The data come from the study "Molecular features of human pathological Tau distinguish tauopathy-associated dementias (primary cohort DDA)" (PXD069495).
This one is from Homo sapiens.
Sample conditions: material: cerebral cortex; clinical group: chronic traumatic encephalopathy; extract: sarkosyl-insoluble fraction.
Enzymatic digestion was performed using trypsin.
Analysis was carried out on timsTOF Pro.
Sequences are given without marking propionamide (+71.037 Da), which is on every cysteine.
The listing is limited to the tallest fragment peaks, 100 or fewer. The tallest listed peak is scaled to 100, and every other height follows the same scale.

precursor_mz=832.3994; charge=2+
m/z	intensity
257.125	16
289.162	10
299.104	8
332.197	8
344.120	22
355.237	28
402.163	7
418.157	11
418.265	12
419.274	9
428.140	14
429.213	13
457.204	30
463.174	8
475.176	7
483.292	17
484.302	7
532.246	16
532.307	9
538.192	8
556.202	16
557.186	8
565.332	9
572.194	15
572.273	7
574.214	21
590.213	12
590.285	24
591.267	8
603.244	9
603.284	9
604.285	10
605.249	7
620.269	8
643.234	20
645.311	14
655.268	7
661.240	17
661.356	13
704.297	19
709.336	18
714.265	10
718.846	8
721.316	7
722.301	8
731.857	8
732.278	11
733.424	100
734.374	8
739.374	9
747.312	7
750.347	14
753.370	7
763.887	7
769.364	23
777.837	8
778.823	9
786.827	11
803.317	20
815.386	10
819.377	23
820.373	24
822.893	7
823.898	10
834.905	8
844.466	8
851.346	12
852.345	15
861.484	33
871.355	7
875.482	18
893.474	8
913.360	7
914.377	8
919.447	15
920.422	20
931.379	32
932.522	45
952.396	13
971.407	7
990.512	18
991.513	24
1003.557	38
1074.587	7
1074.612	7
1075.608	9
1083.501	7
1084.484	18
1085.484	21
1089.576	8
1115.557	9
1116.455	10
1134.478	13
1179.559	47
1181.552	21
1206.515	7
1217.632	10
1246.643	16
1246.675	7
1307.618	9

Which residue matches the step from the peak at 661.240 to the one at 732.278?
A gap of 71.038 fits alanine (A), residue mass 71.037.

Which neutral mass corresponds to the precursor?
It is 1662.784 Da, since (m/z − 1.00728) × 2 gives that value.

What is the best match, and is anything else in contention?
SAGDSGDAAAQPAFTGIK - 99%

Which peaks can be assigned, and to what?
y4	418.265
y5	565.332
y7	733.424
y8	861.484
y9	932.522
y10	1003.557
y11	1074.587
y13	1246.643
y16 2+	753.370
b5	418.157
b6	475.176
b7	590.213
b8	661.240
b9	732.278
b10	803.317
b11	931.379
y8-NH3	844.466
b7-H2O	572.194
b8-H2O	643.234
b9-H2O	714.265
b11-H2O	913.360
parent-NH3 2+	823.898

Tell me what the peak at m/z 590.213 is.
m/z 590.213 is assigned as b7, that is, the first 7 residues (SAGDSGD), charge 1+.

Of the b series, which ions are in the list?
b5, b6, b7, b8, b9, b10 and b11.

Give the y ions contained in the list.
y4, y5, y7, y8, y9, y10, y11, y13 and y16.